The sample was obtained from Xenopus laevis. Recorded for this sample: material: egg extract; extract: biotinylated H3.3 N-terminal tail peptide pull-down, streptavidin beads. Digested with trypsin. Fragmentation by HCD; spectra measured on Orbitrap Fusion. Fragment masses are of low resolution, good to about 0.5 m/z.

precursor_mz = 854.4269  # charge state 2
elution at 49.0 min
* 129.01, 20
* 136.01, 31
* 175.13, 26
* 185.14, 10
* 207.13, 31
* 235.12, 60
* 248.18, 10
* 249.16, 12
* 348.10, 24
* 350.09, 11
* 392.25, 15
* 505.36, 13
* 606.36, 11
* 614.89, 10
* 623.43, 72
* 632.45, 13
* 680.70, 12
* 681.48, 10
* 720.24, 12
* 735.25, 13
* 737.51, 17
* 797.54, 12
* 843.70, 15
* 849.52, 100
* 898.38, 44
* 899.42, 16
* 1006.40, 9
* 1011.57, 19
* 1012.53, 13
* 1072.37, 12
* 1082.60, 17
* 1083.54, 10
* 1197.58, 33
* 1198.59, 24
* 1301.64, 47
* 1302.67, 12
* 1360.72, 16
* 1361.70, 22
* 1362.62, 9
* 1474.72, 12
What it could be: {"YALYDALYETKETK": "firm, 99%"}
Modified residues: none
Formula: C79H118N16O26
Precursor error: -0.6 ppm
Matched intensity: 44%
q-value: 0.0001
Peak assignments: y2+ +TK at 248.18 | y4+ +KE at 505.36 | y5+ +T at 606.36 | y6+ +E at 735.25 | y7+ +Y at 898.38 | y8+ +L at 1011.57 | y9+ +A at 1082.60 | y10+ +D at 1197.58 | y11+ +Y at 1360.72 | y11++ at 680.70 | y12++ +L at 737.51 | b2+ +YA at 235.12 | b3+ +L at 348.10 | a2+ at 207.13 | y7+ 13C at 899.42 | y8+ 13C at 1012.53 | y9+ 13C at 1083.54 | y10+ 13C at 1198.59